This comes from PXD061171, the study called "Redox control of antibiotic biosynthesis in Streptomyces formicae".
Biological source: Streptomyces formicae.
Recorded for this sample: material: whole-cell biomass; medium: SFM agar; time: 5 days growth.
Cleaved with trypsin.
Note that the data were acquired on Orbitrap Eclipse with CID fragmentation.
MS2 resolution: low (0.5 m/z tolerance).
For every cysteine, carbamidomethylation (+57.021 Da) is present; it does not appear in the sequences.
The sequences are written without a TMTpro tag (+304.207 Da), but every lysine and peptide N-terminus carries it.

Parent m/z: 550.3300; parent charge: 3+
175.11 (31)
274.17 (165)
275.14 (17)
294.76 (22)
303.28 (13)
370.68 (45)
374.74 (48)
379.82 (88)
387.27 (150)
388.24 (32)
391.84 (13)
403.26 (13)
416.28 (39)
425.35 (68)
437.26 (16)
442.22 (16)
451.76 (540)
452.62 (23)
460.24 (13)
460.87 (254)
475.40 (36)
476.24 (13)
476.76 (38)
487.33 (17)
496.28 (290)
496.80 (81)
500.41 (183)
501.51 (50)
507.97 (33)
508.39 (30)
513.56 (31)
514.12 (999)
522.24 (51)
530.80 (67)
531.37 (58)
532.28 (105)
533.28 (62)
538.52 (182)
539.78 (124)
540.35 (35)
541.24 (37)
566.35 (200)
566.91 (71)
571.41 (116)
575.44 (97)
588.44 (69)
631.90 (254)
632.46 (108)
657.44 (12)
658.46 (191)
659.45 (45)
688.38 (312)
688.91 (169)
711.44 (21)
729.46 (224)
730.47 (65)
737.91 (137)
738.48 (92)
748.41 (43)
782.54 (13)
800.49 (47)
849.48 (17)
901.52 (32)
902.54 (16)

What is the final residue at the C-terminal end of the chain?
R, arginine.

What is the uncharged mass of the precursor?
Result 1647.968 Da; calc: (m/z − 1.00728) × 3.

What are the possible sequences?
AVLCTAASALLVR 99%

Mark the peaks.
175.11 → y1
274.17 → y2
387.27 → y3
388.24 → y3 iso1
451.76 → y9++ or b6-H2O++
460.87 → b6++
475.40 → b2
476.24 → b2 iso1
496.28 → b7++
500.41 → y4
501.51 → y4 iso1
539.78 → b8++
566.35 → b9-H2O++
571.41 → y5
575.44 → b9++
588.44 → b3
631.90 → b10++
658.46 → y6
659.45 → y6 iso1
688.38 → b11++
711.44 → y7-H2O
729.46 → y7
737.91 → b12++
748.41 → b4
800.49 → y8
849.48 → b5
901.52 → y9

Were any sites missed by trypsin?
None.

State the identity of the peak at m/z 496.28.
m/z: 496.28 | Ion: b7++ | Description: the first 7 residues (AVLCTAA), charge 2+